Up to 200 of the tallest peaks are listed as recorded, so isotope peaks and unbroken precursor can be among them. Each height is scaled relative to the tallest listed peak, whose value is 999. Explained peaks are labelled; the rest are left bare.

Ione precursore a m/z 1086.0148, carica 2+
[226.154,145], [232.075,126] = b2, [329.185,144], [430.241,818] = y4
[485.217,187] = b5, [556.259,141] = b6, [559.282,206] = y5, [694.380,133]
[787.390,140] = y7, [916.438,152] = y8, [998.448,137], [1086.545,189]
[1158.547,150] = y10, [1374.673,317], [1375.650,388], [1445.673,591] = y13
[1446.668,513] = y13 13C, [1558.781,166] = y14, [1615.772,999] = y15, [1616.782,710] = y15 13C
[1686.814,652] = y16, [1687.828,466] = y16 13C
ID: AC[Carbamidomethyl]GPVAGLASEELEEVEPTGR
ID confidence: 0.99
Elemental formula: C90H147N25O35S
Theoretical neutral mass: 2170.0212 Da
Error: -2.8 ppm
Matched intensity: 81%
Cleavages seen: 10 of 20
Species: Caulobacter vibrioides

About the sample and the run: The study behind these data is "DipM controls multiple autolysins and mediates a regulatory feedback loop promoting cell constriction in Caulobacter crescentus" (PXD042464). The sample material stems from Caulobacter vibrioides. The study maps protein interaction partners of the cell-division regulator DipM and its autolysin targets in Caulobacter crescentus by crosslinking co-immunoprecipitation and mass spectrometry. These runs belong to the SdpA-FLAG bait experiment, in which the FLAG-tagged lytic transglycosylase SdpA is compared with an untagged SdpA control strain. Sample details: strain: NA1000 derivative; material: cells; extract: anti-FLAG co-immunoprecipitation after formaldehyde crosslinking. The peptides come from proteins digested with trypsin. Instrument: Q Exactive Plus (fragmentation by HCD).